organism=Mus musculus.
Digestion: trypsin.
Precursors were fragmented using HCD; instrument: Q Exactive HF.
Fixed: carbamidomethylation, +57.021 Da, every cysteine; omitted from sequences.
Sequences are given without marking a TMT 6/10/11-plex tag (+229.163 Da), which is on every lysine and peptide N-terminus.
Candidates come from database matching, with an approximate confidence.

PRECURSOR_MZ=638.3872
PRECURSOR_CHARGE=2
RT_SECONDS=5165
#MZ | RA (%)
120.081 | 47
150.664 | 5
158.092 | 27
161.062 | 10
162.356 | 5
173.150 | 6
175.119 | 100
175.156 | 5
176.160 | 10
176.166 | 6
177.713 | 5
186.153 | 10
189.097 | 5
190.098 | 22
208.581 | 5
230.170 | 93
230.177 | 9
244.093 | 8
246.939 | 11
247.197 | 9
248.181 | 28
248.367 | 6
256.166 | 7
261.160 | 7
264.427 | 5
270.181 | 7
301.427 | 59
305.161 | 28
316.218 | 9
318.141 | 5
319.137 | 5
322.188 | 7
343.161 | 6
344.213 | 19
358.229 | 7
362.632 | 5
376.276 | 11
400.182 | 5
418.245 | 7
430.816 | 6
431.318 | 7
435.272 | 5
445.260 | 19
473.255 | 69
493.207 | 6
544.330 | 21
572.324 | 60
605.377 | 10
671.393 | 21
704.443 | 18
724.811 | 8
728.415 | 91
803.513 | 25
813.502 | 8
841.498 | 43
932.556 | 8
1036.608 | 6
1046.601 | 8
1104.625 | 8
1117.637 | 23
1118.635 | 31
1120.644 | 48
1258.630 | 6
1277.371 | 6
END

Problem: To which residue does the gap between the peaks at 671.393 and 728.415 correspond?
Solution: The residue mass of glycine (G) is 57.021, which matches the gap of 57.022.

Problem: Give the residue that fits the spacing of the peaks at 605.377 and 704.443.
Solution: The gap equals 99.066 and corresponds to valine (V), which has a residue mass of 99.068.

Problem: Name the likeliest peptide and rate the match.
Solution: NEVVGLIFR (99%)

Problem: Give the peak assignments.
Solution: 175.119 y1; 322.188 y2; 435.272 y3; 605.377 y5; 704.443 y6; 803.513 y7; 932.556 y8; 344.213 b1; 473.255 b2; 572.324 b3; 671.393 b4; 728.415 b5; 841.498 b6; 158.092 y1-NH3; 305.161 y2-NH3; 418.245 y3-NH3; 316.218 a1; 445.260 a2; 544.330 a3; 813.502 a6; 256.166 internal-VVG; 261.160 internal-IF; 270.181 internal-VGL; 120.081 imm F; 230.170 cleaved tag

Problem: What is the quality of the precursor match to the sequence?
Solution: m/z (calc) = 638.3848; error = +3.8 ppm.